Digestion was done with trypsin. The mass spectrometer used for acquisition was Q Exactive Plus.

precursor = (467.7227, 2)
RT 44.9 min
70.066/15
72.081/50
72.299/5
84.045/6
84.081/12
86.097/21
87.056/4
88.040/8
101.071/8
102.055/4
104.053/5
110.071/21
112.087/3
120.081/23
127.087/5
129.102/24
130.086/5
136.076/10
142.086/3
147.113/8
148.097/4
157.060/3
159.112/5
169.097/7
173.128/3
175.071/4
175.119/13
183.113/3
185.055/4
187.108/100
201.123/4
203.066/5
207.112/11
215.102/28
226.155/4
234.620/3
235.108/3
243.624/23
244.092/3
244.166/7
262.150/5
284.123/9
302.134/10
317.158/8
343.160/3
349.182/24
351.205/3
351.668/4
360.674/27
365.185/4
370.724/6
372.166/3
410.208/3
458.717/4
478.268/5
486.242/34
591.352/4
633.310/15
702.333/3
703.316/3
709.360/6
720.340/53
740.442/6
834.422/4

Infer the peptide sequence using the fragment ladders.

The precursor appears at m/z 467.7227 with charge 2+; its neutral mass is 933.431 Da.

From the C-terminus, the y series, with water plus one proton (19.018) as its origin:
y1 175.119: +156.101 = R
y2 262.150: +87.031 = S
y3 349.182: +87.032 = S
y4 486.242: +137.060 = H
y5 633.310: +147.068 = F
y6 720.340: +87.030 = S
Whole peptide (MH+) minus the last y ion: 214.10 = a gap (could be D + V, in either order)

b series, N-terminal residue first, counted from a proton (1.007):
b2 215.102: +214.095 = a gap (could be D + V, in either order)
b3 302.134: +87.032 = S

From these steps alone: [214.095]SFHSSR.

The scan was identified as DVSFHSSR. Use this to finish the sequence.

214.095 Da is DV, whose residues add up to 214.095.
The peptide's calculated mass is 933.430 Da.

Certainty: 99%
Interpreted peaks:
72.08  imm(V)
88.04  a1
110.07  imm(H)
112.09  imm(R-NH3)
120.08  imm(F)
157.06  SS-H2O internal
175.07  SS internal
175.12  y1
187.11  a2
215.10  b2
234.62  y4-H2O^2
235.11  y4-NH3^2
243.62  y4^2
262.15  y2
284.12  b3-H2O
302.13  b3
317.16  y5^2
349.18  y3
351.67  y6-H2O^2
360.67  y6^2
372.17  SFH internal
410.21  y7^2
458.72  parent-H2O^2
486.24  y4
633.31  y5
702.33  y6-H2O
703.32  y6-NH3
720.34  y6